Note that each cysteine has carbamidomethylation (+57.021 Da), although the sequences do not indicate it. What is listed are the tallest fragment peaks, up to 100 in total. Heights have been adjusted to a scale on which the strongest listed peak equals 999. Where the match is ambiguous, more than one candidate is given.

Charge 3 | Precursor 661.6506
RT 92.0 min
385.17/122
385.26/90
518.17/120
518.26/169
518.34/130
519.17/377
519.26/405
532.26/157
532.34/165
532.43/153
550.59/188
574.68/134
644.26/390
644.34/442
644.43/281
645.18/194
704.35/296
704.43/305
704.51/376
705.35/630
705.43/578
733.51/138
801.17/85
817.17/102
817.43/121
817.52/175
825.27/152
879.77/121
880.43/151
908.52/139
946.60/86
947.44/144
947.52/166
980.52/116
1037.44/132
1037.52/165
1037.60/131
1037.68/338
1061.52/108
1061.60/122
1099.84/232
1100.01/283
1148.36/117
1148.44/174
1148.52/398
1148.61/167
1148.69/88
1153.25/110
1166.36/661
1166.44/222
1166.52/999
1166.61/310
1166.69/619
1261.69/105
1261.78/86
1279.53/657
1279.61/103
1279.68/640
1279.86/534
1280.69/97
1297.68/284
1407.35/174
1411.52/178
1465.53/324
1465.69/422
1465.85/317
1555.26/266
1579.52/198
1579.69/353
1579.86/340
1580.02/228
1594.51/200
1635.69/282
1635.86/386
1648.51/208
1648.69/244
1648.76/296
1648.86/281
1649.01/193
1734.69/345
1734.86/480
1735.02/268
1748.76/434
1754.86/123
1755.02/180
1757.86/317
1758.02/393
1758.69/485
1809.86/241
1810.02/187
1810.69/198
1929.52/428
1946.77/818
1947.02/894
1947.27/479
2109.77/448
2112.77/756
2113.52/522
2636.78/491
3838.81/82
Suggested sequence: EGWVEHDAIEIWNTQR 0.90
PTMs: none | Formula: C88H127N25O28 | Calculated monoisotopic mass: 1981.9282 Da | Matched intensity: 17% | Bonds covered: 5 of 15 | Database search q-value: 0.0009 | Source protein: Glycerol kinase (glpK, Q6MTY7) | Residues: 44-59 | Neutral mass: 1981.930 Da | Order not fixed by the main ion series: E1-I9, T14-R16
Fragment ions:
518.26  y4
519.26  b9^2+
574.68  b10-18^2+
704.51  y5
733.51  b12^2+
817.52  y6
825.27  a7
946.60  y7
1037.68  b9
1148.52  b10-18
1166.52  b10
1261.69  b11-18
1279.53  b11
1465.69  b12
1579.69  b13

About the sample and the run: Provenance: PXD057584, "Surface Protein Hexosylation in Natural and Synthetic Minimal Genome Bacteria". Organisms in this study: Mycoplasmoides genitalium G37 and Mycoplasma mycoides subsp. capri str. GM12. Stationary-phase cells grown in SP4 with maltose, PBS-washed, osmotically lysed, membranes pelleted at 36,000 x g; Rapigest, reduction/alkylation, trypsin/Lys-C digest, C18 cleanup; nanoLC C18 on Orbitrap Velos Pro, top-18 CID DDA. Sample details: strain: JCVI-Syn3A; material: membrane-enriched cell fraction; genotype: synthetic minimal genome; medium: SP4 medium with 3 mg/mL maltose; time: stationary phase; extract: trypsin/Lys-C digest, C18 cleanup. The protease used was trypsin. Instrument used: LTQ Orbitrap Velos Pro. Expect fragment mass errors of up to 0.5 m/z.